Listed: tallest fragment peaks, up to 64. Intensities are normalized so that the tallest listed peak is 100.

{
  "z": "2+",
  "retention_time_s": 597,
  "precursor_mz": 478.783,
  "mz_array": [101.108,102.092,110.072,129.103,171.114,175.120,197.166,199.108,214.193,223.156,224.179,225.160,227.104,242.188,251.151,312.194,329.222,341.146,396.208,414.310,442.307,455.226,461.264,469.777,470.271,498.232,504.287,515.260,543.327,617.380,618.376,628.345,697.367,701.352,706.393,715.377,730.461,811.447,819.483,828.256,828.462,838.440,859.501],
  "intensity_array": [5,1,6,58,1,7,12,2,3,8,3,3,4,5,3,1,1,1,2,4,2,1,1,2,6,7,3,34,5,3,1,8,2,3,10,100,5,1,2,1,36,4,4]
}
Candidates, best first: {"KISIPNER": "high"}
Mods: none
Molecular formula: C41H73N13O13
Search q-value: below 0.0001
Taxon: Acididesulfobacillus acetoxydans
Stretches of unproven order: P5-E7
Fragment assignments: 175.120 [y1] | 515.260 [y4] | 628.345 [y5] | 715.377 [y6] | 828.462 [y7] | 242.188 [b2] | 329.222 [b3] | 442.307 [b4] | 498.232 [y4-NH3] | 697.367 [y6-H2O] | 224.179 [b2-H2O] | 225.160 [b2-NH3] | 312.194 [b3-NH3] | 101.108 [a1] | 214.193 [a2] | 414.310 [a4] | 469.777 [precursor-H2O²⁺] | 470.271 [precursor-NH3²⁺] | 341.146 [PNE internal]

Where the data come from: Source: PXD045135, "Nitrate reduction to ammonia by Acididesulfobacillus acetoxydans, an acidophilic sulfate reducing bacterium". Species of origin: Acididesulfobacillus acetoxydans. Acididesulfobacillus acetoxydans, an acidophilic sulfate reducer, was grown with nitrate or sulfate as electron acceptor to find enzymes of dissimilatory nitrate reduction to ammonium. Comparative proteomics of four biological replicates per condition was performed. Sample conditions: strain: DSM 29876; material: cells; medium: anoxic basal medium with glycerol and yeast extract; time: mid-exponential phase; treatment: nitrate as electron acceptor (20 mM nitrate). Proteolysis was carried out with trypsin. Acquired on Orbitrap Exploris 480 with HCD.